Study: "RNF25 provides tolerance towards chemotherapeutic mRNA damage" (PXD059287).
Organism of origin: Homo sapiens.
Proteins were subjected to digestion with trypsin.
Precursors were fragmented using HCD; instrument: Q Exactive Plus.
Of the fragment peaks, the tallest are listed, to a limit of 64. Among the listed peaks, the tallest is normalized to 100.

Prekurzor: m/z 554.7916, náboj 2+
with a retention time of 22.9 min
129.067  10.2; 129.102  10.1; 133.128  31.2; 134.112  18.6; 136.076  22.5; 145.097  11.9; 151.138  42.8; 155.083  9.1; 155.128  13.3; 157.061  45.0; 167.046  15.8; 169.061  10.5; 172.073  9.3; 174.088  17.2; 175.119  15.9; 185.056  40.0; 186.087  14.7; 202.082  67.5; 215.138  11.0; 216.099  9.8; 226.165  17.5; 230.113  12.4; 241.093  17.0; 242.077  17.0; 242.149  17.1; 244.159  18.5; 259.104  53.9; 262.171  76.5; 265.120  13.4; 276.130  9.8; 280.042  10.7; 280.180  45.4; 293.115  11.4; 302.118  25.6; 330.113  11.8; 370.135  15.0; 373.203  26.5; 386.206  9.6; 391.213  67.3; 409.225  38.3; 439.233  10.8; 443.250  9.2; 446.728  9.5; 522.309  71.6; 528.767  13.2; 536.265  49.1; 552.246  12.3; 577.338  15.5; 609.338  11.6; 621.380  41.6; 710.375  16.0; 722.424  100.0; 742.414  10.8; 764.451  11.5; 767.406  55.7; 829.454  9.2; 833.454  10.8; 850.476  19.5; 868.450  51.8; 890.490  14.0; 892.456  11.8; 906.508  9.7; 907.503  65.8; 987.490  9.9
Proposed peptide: SNGQTVIEEK[+4.0251]
Conf.: 99%
Elemental formula: C45H73[2H]4N13O19; Mass error: -2.1 ppm; Matched intensity: 58%; Backbone bonds with an ion: 8 of 9; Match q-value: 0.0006; Neutral mass: 1107.569 Da
Peak labels: 133.13 = y1-H2O, 134.11 = y1-NH3, 151.14 = y1, 172.07 = int(NG), 174.09 = a2, 185.06 = b2-NH3, 186.09 = int(GQ), 202.08 = b2, 230.11 = int(QT), 241.09 = b3-H2O, 242.08 = b3-NH3, 259.10 = b3, 262.17 = y2-H2O, 280.18 = y2, 370.14 = b4-NH3, 386.21 = int(GQTV), 391.21 = y3-H2O, 409.23 = y3, 443.25 = int(TVIE), 522.31 = y4, 621.38 = y5, 722.42 = y6, 833.45 = y7-NH3, 850.48 = y7, 907.50 = y8